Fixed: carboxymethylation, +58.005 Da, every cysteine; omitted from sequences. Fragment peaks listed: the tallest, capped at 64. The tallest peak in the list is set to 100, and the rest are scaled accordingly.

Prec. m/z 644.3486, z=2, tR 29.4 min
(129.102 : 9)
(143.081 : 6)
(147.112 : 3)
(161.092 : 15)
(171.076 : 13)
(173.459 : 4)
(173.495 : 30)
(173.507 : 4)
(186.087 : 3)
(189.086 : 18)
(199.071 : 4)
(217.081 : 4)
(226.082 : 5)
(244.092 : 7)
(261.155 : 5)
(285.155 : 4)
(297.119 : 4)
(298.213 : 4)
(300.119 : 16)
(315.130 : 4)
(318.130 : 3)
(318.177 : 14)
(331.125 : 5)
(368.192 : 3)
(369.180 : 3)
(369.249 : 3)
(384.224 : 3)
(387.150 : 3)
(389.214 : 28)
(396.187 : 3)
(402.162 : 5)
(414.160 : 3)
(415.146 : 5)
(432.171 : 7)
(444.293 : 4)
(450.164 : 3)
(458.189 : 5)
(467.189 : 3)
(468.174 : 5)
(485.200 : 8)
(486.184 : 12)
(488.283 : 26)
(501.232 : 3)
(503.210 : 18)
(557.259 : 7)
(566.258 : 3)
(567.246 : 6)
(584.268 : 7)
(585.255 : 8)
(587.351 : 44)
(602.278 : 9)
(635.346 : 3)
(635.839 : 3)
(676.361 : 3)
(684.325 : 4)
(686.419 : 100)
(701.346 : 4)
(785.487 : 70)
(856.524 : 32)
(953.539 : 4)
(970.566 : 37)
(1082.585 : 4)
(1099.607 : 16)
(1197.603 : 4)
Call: TSENAVVVVAGNK (confidence 0.99)
Theoretical neutral mass: 1286.6830 Da; Error: -0.3 ppm; Share of listed intensity explained: 86%; Backbone bonds with an ion: 11 of 12; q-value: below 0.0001; Measured neutral mass: 1286.683 Da; Stretches of unproven order: T1-S2
Peak labels:
686.419: y7
785.487: y8
587.351: y6
970.566: y10
856.524: y9
389.214: y4
488.283: y5
189.086: b2
503.210: b5
1099.607: y11
300.119: b3-18
161.092: a2
318.177: y3
171.076: b2-18
486.184: b5-17
129.102: y1-18
602.278: b6
485.200: b5-18
585.255: b6-17
432.171: b4
584.268: b6-18
244.092: int(EN)
331.125: int(SEN)
402.162: int(SENA)
261.155: y2
415.146: b4-17
226.082: int(EN-18)
1082.585: y11-17
315.130: int(ENA)
701.346: b7
297.119: int(ENA-18)
298.213: int(VVV)
953.539: y10-17
684.325: b7-17
217.081: int(SE)
285.155: int(NAV)
199.071: int(SE-18)
369.249: int(AVVV)
635.839: prec-17^2
147.112: y1
384.224: int(NAVV)
318.130: b3
635.346: prec-18^2
186.087: int(NA)
414.160: b4-18

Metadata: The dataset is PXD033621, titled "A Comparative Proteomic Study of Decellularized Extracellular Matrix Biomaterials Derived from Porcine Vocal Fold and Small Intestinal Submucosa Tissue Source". The origin of the sample is Sus scrofa. Recorded for this sample: material: vocal fold; treatment: native (not decellularized). Proteins were digested with trypsin. MS instrument: Orbitrap Fusion.